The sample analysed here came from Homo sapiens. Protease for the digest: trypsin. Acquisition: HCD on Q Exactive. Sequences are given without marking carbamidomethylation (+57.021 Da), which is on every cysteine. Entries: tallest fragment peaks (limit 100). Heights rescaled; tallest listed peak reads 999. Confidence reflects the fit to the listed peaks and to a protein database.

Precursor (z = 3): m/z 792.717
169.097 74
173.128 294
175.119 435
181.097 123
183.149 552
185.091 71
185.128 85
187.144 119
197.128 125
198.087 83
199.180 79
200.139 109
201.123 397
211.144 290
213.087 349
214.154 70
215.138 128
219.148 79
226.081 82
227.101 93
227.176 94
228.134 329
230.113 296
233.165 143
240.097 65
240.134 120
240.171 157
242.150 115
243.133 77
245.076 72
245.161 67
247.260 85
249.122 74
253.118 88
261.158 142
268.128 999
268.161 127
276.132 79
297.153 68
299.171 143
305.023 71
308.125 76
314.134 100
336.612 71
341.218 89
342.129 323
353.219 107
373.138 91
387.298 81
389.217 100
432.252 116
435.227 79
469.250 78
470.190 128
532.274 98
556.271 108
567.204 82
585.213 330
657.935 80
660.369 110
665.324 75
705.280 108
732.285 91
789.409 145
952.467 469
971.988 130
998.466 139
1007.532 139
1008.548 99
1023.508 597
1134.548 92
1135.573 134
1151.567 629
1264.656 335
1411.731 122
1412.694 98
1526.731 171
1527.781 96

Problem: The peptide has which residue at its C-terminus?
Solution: Lysine, symbol K.

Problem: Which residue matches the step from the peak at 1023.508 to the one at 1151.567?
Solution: Observed 128.059, residue mass 128.059, matched to glutamine (Q).

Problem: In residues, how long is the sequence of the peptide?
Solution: It has 20 residues.

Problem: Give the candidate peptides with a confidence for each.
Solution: [+42.0106]-AGPLPDEQDFIQAYEEVREK
Est. probability: 99%
Other contenders: n/a

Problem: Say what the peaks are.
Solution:
m/z 268.128: b3
m/z 1151.567: y9
m/z 1023.508: y8
m/z 952.467: y7
m/z 1264.656: y10
m/z 585.213: internal PDEQD
m/z 342.129: internal PDE
m/z 1526.731: y12
m/z 789.409: y6
m/z 998.466: y16++
m/z 470.190: internal PDEQ
m/z 1411.731: y11
m/z 240.134: a3
m/z 432.252: y3
m/z 660.369: y5
m/z 389.217: internal FIQ
m/z 1134.548: y9-NH3
m/z 732.285: internal PDEQDF